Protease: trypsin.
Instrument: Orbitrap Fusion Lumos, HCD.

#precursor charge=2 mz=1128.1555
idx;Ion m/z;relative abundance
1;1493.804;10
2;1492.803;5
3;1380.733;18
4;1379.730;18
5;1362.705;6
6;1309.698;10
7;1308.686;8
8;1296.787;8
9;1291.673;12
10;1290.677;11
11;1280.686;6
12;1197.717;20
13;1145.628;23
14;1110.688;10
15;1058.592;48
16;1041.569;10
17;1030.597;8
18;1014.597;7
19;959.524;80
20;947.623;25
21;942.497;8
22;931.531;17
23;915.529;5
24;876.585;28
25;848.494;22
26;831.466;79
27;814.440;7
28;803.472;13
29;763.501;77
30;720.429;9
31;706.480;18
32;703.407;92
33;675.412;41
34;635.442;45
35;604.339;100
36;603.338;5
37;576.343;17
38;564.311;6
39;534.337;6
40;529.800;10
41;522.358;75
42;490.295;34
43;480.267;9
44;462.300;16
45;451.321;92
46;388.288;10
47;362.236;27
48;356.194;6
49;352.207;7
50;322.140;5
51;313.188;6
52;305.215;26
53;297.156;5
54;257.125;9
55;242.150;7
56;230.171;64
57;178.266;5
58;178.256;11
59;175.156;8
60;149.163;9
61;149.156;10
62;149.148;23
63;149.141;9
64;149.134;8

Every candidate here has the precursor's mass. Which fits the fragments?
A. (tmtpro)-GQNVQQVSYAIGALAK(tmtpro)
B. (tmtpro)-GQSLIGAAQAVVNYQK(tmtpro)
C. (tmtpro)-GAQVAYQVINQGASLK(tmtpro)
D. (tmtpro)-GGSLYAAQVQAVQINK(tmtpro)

A = (tmtpro)-GQNVQQVSYAIGALAK(tmtpro). For the b and y ions, the match counts are 21 for A, 3 for B, 2 for C and 2 for D.

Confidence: confident
Explained peaks:
mz,ion
242.150,internal-AIG
257.125,internal-QQ
305.215,tag ion
313.188,internal-AIGA
322.140,internal-SYA
356.194,internal-VQQ
362.236,b1
451.321,y1
462.300,a2
490.295,b2
522.358,y2
576.343,a3
604.339,b3
635.442,y3
675.412,a4
703.407,b4
706.480,y4
763.501,y5
803.472,a5
814.440,b5-17
831.466,b5
876.585,y6
931.531,a6
942.497,b6-17
947.623,y7
959.524,b6
1030.597,a7
1041.569,b7-17
1058.592,b7
1110.688,y8
1145.628,b8
1197.717,y9
1280.686,a9
1290.677,b9-18
1291.673,b9-17
1296.787,y10
1308.686,b9
1309.698,b9 iso1
1362.705,b10-17
1379.730,b10
1380.733,b10 iso1
1492.803,b11